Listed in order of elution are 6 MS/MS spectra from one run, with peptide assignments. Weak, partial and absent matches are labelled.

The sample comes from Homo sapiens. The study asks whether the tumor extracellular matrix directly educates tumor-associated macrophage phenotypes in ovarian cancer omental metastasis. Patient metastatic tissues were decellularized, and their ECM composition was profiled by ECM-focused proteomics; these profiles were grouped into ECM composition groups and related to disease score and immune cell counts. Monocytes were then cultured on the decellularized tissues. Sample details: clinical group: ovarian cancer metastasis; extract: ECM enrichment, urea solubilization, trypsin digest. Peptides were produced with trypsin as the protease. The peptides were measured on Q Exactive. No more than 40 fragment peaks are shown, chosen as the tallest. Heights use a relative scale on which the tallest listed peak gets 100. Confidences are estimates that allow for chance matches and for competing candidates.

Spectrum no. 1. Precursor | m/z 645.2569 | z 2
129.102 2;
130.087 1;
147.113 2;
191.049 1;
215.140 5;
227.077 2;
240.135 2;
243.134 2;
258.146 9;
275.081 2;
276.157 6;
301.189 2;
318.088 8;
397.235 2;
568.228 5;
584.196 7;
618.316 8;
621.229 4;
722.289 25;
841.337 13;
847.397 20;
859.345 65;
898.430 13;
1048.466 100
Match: [Carbamyl]-NC[Carbamidomethyl]IHTDDDEK - good
Calculated mass: 1288.4990 Da
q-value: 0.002
From protein: Sulfide:quinone oxidoreductase, mitochondrial (SQOR, Q9Y6N5)
Neutral mass: 1288.499 Da
Residues the ladder does not order: N1-C2
Peak annotations: 129.10 -> y1-H2O; 130.09 -> y1-NH3; 147.11 -> y1; 258.15 -> y2-H2O; 276.16 -> y2; 318.09 -> b2; 568.23 -> b4; 621.23 -> y5; 722.29 -> y6; 841.34 -> y7-H2O; 859.35 -> y7

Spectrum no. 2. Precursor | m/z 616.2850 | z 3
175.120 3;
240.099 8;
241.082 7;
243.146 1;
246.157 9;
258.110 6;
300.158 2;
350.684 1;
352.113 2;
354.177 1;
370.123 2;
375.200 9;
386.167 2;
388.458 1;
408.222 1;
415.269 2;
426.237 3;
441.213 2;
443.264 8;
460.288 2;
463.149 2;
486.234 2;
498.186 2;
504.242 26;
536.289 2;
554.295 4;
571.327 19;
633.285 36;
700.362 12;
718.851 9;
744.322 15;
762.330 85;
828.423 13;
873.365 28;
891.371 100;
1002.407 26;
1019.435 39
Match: KNSLQEQQEEEEEAR - firm
Calculated mass: 1845.8341 Da
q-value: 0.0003
From protein: Myosin-10 (MYH10, P35580)
Neutral mass: 1845.833 Da
Residues the ladder does not order: K1-N2, S3-L4
Peak annotations: 175.12 -> y1; 240.10 -> QE-H2O internal; 243.15 -> b2; 246.16 -> y2; 258.11 -> QE internal; 350.68 -> b6++; 375.20 -> y3; 386.17 -> QEQ internal; 415.27 -> a4; 426.24 -> b4-NH3; 443.26 -> b4; 486.23 -> y4-H2O; 504.24 -> y4; 554.30 -> b5-NH3; 571.33 -> b5; 633.29 -> y5; 700.36 -> b6; 744.32 -> y6-H2O; 762.33 -> y6; 828.42 -> b7; 873.37 -> y7-H2O; 891.37 -> y7; 1002.41 -> y8-NH3; 1019.44 -> y8

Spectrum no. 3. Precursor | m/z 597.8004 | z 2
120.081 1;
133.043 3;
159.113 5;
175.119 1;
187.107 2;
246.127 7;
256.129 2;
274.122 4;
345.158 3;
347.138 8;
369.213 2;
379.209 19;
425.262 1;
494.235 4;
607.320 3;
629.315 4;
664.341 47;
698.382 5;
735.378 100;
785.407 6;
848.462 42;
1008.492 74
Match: SVC[Carbamidomethyl]LAGLDGFR - firm
Calculated mass: 1193.5863 Da
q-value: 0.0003
From protein: EMILIN-1 (EMILIN1, Q9Y6C2)
Neutral mass: 1193.586 Da
Residues the ladder does not order: S1-V2, G9-F10
Peak annotations: 120.08 -> Imm-F; 133.04 -> Imm-C(cam); 159.11 -> a2; 175.12 -> y1; 187.11 -> b2; 246.13 -> C[Carbamidomethyl]L-CO internal; 274.12 -> C[Carbamidomethyl]L internal; 345.16 -> C[Carbamidomethyl]LA internal; 347.14 -> b3; 379.21 -> y3; 494.24 -> y4; 607.32 -> y5; 664.34 -> y6; 735.38 -> y7; 848.46 -> y8; 1008.49 -> y9

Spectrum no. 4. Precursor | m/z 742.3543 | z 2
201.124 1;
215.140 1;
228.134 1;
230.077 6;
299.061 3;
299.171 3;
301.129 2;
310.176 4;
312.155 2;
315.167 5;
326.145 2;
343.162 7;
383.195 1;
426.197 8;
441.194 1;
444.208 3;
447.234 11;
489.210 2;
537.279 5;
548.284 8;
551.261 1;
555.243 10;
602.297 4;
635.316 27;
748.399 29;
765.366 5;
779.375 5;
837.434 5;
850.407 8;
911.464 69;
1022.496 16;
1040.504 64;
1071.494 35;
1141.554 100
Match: [Carbamyl]-ADLTEYLSTHYK - fair
Neutral mass: 1482.694 Da
Peak annotations: 201.12 -> LS internal; 215.14 -> LT internal; 230.08 -> b2; 301.13 -> HY internal; 310.18 -> y2; 315.17 -> a3; 326.15 -> STH internal; 343.16 -> b3; 426.20 -> b4-H2O; 444.21 -> b4; 447.23 -> y3; 489.21 -> STHY internal; 548.28 -> y4; 555.24 -> b5-H2O; 635.32 -> y5; 748.40 -> y6; 911.46 -> y7; 1022.50 -> y8-H2O; 1040.50 -> y8; 1141.55 -> y9

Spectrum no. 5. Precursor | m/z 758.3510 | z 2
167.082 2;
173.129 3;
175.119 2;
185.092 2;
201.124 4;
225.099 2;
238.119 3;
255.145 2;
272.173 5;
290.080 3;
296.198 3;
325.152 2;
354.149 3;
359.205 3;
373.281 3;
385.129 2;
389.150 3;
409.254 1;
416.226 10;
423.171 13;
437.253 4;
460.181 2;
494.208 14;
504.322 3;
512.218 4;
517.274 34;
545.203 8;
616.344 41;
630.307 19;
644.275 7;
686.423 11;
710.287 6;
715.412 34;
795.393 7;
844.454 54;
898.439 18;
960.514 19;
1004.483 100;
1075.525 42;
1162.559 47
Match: C[Pyro-carbamidomethyl]LPSAC[Carbamidomethyl]EVVTGSPR - fair
Neutral mass: 1514.687 Da
Peak annotations: 167.08 -> PS-H2O internal; 173.13 -> VT-CO internal; 175.12 -> y1; 185.09 -> PS internal; 201.12 -> VT internal; 255.15 -> y2-NH3; 272.17 -> y2; 290.08 -> C[Carbamidomethyl]E internal; 354.15 -> b3; 359.21 -> y3; 389.15 -> C[Carbamidomethyl]EV internal; 416.23 -> y4; 423.17 -> b4-H2O; 494.21 -> b5-H2O; 512.22 -> b5; 517.27 -> y5; 545.20 -> PSAC[Carbamidomethyl]E internal; 616.34 -> y6; 630.31 -> y12++; 644.28 -> PSAC[Carbamidomethyl]EV internal; 715.41 -> y7; 844.45 -> y8; 1004.48 -> y9; 1075.53 -> y10; 1162.56 -> y11

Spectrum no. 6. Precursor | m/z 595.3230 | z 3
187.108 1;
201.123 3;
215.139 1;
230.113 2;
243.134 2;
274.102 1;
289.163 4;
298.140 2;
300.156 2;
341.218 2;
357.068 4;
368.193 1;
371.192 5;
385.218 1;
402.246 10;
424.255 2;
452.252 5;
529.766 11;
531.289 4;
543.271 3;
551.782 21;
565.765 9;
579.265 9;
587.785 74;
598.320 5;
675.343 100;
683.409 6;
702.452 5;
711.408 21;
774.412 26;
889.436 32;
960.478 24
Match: LEQLGGLLAN[Deamidated]VSGELGGR - good
Calculated mass: 1782.9476 Da
From protein: EMILIN-1 (EMILIN1, Q9Y6C2)
Neutral mass: 1782.947 Da
Residues the ladder does not order: L1-E2, L4-G6, S12-G13, G16-R18
Peak annotations: 187.11 -> VS internal; 215.14 -> a2; 243.13 -> b2; 274.10 -> SGE internal; 289.16 -> y3; 300.16 -> LAN[Deamidated] internal; 341.22 -> LGGL internal; 371.19 -> b3; 385.22 -> y4-NH3; 402.25 -> y4; 531.29 -> y5; 598.32 -> b6; 675.34 -> y7; 683.41 -> a7; 711.41 -> b7; 774.41 -> y8; 889.44 -> y9; 960.48 -> y10